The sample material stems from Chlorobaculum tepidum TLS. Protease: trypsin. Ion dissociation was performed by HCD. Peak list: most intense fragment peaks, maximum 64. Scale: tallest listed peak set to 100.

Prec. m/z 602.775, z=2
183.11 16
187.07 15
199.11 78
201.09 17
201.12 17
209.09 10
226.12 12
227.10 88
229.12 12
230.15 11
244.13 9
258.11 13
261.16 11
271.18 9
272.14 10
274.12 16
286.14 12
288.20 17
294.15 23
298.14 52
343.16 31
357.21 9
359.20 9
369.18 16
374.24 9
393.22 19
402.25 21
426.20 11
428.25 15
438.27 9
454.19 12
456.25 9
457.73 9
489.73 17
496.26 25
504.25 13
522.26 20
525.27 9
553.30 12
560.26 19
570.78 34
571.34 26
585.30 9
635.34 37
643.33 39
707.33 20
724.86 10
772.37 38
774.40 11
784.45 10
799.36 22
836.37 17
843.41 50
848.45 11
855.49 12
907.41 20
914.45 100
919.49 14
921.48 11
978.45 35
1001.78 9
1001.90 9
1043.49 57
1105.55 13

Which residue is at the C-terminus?
Residue: arginine (R).

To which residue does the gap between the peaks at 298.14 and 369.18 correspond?
Gap: 71.04 | Match: alanine (A) | Residue mass: 71.04

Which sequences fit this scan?
1. PEAAEFHTM[+15.9949]R (prob. 98%)

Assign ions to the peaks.
a2 = 199.11, b2-H2O = 209.09, b2 = 227.10, b3 = 298.14, y3-CH4SO = 359.20, b4 = 369.18, y8-CH4SO++ = 457.73, y8++ = 489.73, y4-CH4SO = 496.26, y4 = 560.26, precursor-CH4SO++ = 570.78, y5-CH4SO = 643.33, y5 = 707.33, y6-CH4SO = 772.37, y6 = 836.37, y7-CH4SO = 843.41, y7 = 907.41, y8-CH4SO = 914.45, y8 = 978.45, y9-CH4SO = 1043.49

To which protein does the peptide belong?
Sulfite reductase, dissimilatory-type, alpha subunit (dsrA-1, Q8K5E9), residues 103 to 112.

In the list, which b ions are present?
b2, b3 and b4.

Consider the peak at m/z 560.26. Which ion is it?
It is y4 at m/z 560.26: the last 4 residues (HTMR), charge 1+.

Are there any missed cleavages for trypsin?
Zero missed sites.